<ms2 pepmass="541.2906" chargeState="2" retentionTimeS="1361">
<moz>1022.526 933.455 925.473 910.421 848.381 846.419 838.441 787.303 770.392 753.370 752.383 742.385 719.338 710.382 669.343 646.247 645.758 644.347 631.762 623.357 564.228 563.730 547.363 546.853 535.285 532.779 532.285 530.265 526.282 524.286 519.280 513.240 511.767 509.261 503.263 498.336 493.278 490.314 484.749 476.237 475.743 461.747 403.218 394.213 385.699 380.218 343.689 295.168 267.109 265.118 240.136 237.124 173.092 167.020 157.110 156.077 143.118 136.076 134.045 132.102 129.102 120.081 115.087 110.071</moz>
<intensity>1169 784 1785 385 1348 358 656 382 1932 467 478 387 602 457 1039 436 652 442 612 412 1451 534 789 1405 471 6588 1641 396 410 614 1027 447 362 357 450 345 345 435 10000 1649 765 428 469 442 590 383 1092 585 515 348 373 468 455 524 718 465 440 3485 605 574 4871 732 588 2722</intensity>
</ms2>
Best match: RSQSARTYL (confident, 99%)
PTMs: none
Molecular formula: C45H76N16O15
Theoretical neutral mass: 1080.5676 Da
Explained intensity: 36%
Protein: Proteasome subunit alpha type-1 (PSMA1, P25786)
Protein positions: 164-172
Ion assignments: y1 at 132.102, y2 at 295.168, y5 at 623.357, y6 at 710.382, y7 at 838.441, y8 at 925.473, b5 at 530.265, b6^2 at 343.689, b7^2 at 394.213, b8^2 at 475.743, y4-17 at 535.285, b5-17 at 513.240, b6-17 at 669.343, b7-17 at 770.392, b7-17^2 at 385.699, b8-17 at 933.455, prec-18^2 at 532.285, prec-17^2 at 532.779, Imm-Y at 136.076

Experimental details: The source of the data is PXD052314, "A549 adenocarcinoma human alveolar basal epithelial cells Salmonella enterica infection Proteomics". Species listed for the study: Escherichia coli and Homo sapiens. Experimental condition: strain: A549; material: cells. No protease digestion was performed before the peptides were measured. Tandem mass spectra were obtained on Orbitrap Exploris 480 by means of HCD fragmentation.